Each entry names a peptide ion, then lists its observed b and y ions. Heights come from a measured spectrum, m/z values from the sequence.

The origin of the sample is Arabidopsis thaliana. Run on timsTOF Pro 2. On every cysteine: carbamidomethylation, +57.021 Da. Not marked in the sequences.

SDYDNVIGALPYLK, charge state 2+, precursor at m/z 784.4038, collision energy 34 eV
423.260 39 y3
481.157 49 b4
520.313 73 y4
595.199 13 b5
633.397 73 y5
694.268 70 b6
704.434 57 y6
761.456 56 y7
807.352 73 b7
874.540 100 y8
935.411 62 b9
973.608 61 y9
1202.678 62 y11

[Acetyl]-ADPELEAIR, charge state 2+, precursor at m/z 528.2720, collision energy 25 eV
455.177 78 b4
488.283 14 y4
601.367 100 y5
730.409 42 y6
827.462 13 y7
942.489 14 y8

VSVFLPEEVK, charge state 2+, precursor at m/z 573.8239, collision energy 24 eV
286.176 100 b3
433.245 79 b4
546.329 76 b5
601.319 85 y5
714.403 70 y6
861.472 53 y7
960.540 46 y8
1047.572 7 y9

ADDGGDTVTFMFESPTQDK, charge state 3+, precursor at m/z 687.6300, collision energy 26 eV
416.141 62 b5
531.168 49 b6
588.299 89 y5
615.279 81 y10(2+)
632.216 32 b7
665.803 51 y11(2+)
675.331 100 y6
731.284 59 b8
765.861 47 y13(2+)
804.373 59 y7
832.332 44 b9
951.442 62 y8
979.400 34 b10
1082.482 53 y9
1110.441 37 b11
1229.551 38 y10
1330.598 24 y11

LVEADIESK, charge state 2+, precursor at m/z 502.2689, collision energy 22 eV
342.202 42 b3
363.187 47 y3
413.239 9 b4
476.271 58 y4
528.266 32 b5
591.298 42 y5
662.336 57 y6
770.393 44 b7
791.378 100 y7
890.447 40 y8

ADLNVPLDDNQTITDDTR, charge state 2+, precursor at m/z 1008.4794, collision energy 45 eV
300.155 97 b3
391.194 29 y3
414.198 86 b4
513.267 100 b5
607.268 79 y5
720.352 54 y6
821.400 24 y7
949.458 69 y8
1178.528 61 y10
1296.607 33 b12
1409.691 40 b13
1503.692 75 y13

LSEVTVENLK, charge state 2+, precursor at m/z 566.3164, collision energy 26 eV
201.123 5 b2
330.166 26 b3
374.240 13 y3
429.234 10 b4
503.282 18 y4
530.282 4 b5
602.351 21 y5
629.350 2 b6
703.398 100 y6
758.393 4 b7
802.467 41 y7
872.436 3 b8
931.509 41 y8
985.520 3 b9
1018.542 26 y9

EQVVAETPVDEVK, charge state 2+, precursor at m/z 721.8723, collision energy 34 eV
258.108 87 b2
357.177 80 b3
490.251 100 y4
527.282 23 b5
686.372 67 y6
787.420 58 y7
916.462 76 y8
987.499 65 y9
1086.568 42 y10
1185.636 35 y11

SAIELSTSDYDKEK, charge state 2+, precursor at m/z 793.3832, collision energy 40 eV
272.160 62 b3
401.203 100 b4
404.250 60 y3
514.287 94 b5
519.277 65 y4
601.319 43 b6
682.341 81 y5
797.368 30 y6
884.400 51 y7
985.447 84 y8
1072.479 78 y9
1185.563 25 y10
1314.606 33 y11
1427.690 28 y12

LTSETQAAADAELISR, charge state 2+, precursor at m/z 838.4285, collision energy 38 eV
660.320 34 b6
688.399 47 y6
731.357 100 b7
803.426 55 y7
874.463 37 y8
945.500 27 y9
1016.537 83 y10
1144.596 21 y11
1245.643 85 y12
1461.718 25 y14

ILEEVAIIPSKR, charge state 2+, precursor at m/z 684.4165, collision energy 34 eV
356.218 43 b3
485.261 42 b4
487.299 52 y4
584.329 41 b5
600.383 61 y5
655.366 67 b6
713.467 64 y6
768.450 37 b7
784.504 100 y7
881.534 24 b8
883.572 30 y8
1012.615 35 y9
1141.658 23 y10
1254.742 26 y11

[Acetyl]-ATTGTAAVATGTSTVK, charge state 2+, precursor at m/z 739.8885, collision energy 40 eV
373.172 54 b4
434.261 70 y4
535.309 49 y5
545.257 22 b6
592.330 49 y6
616.294 20 b7
693.378 73 y7
715.362 53 b8
764.415 82 y8
786.399 43 b9
863.483 100 y9
934.520 95 y10
1005.557 24 y11
1106.605 28 y12
1163.627 29 y13
1264.674 36 y14